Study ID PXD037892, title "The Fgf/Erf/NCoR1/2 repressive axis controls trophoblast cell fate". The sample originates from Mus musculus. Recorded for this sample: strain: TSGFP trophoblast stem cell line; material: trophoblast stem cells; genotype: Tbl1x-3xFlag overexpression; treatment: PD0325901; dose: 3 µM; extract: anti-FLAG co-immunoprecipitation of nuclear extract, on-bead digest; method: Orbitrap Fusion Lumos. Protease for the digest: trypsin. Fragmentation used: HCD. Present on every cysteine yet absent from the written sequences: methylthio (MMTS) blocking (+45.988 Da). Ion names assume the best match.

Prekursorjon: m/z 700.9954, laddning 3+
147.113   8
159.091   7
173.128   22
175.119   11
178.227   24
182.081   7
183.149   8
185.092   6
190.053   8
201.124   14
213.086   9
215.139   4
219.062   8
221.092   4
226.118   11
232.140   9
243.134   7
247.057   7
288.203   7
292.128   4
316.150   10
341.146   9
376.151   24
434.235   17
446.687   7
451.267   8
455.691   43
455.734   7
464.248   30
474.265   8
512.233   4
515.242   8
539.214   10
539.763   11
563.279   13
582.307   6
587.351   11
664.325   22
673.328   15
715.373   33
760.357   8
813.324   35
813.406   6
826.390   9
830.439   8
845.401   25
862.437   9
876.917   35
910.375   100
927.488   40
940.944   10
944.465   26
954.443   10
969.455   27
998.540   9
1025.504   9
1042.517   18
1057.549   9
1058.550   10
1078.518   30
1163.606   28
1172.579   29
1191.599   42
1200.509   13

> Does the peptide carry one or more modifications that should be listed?
No, none.

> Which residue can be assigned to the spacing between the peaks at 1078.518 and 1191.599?
The match is leucine or isoleucine (L/I): gap 113.081, residue mass 113.084.

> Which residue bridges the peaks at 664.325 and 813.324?
A difference of 148.999 is observed; it matches cysteine (C) with methylthio (MMTS) blocking, residue mass 148.997.

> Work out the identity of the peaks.
y1 (175.119); y4 (434.235); y6 (664.325); y7 (813.324); y8 (910.375); y8 2+ (455.691); y9 2+ (512.233); y14 2+ (826.390); y15 2+ (876.917); y16 2+ (940.944); y17 2+ (969.455); b2 (221.092); b5 (563.279); b9 (1078.518); b9 2+ (539.763); b10 (1191.599); y8-H2O 2+ (446.687); a10 (1163.606); int. TL (215.139); int. PC-CO (219.062); int. PC (247.057)

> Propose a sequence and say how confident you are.
YGQTLRPICLPCTEGTTR
Conf.: 0.99